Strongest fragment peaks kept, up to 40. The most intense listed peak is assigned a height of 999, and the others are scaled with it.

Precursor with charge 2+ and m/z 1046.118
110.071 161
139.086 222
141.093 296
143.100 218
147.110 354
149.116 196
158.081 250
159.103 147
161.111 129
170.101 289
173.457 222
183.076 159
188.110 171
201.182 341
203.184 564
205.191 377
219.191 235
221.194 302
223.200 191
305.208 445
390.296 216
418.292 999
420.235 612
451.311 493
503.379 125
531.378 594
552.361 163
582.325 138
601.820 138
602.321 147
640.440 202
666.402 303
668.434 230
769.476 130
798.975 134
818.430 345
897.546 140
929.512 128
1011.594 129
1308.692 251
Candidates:
#1 [iTRAQ8plex]-LLHTQNTSLINTK[iTRAQ8plex]: confident, 99%
Elemental formula: C78[13C]14H159N25[15N]2O27; Backbone bonds with an ion: 9 of 12; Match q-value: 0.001; Observed mass: 2090.221 Da
Fragment annotation:
418.29,b1
531.38,b2
451.31,y1
305.21,cleaved tag
666.40,y3
668.43,b3
390.30,a1
640.44,a3
552.36,y2
110.07,imm. H
897.55,b5
769.48,b4
1011.59,b6
503.38,a2

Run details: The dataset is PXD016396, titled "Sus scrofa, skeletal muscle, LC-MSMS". The sample originates from Sus scrofa domesticus. The enzyme used for digestion was trypsin. Instrument and fragmentation method: Orbitrap Fusion, HCD.